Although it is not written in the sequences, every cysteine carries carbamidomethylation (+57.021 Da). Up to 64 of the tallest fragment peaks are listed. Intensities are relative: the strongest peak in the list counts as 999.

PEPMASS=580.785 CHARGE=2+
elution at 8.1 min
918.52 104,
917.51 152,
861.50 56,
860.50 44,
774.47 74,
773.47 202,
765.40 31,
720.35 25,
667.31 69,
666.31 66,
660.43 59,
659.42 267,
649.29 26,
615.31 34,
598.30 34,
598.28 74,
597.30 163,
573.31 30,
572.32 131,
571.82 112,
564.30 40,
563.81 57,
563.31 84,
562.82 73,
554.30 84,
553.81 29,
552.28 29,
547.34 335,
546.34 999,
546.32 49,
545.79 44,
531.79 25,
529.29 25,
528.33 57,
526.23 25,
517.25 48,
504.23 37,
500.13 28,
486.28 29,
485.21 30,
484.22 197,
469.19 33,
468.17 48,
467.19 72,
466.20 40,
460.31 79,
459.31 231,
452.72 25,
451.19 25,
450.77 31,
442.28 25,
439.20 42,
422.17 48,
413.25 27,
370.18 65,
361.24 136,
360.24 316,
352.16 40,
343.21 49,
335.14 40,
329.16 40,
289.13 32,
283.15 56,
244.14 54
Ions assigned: 244.14 b2, 283.15 b3-H2O, 343.21 y3-NH3, 360.24 y3, 370.18 b4-H2O, 442.28 y4-NH3, 459.31 y4, 460.31 y4 13C, 484.22 b5-H2O, 528.33 y5-H2O, 546.34 y5, 547.34 y5 13C, 571.82 parent-H2O(2+), 597.30 b6-H2O, 615.31 b6, 659.42 y6, 660.43 y6 13C, 773.47 y7, 774.47 y7 13C, 860.50 y8, 917.51 y9, 918.52 y9 13C
Peptide call: ENGSNLSVGQR
Probability: 99%
Competing matches: none close
Protein: Bile pigment transporter 1 (BPT1, P14772)
Location: 1451-1461
Precursor neutral mass: 1159.555 Da
Peptide ends: one end was not made by the enzyme

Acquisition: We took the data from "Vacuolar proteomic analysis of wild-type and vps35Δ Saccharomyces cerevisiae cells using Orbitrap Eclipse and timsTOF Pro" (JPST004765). The sample comes from Saccharomyces cerevisiae. Conditions of this sample: strain: BY4741; material: isolated vacuoles; genotype: vps35 deletion; time: stationary phase. Peptides were generated by digestion with trypsin. MS2 resolution: low (0.5 m/z tolerance).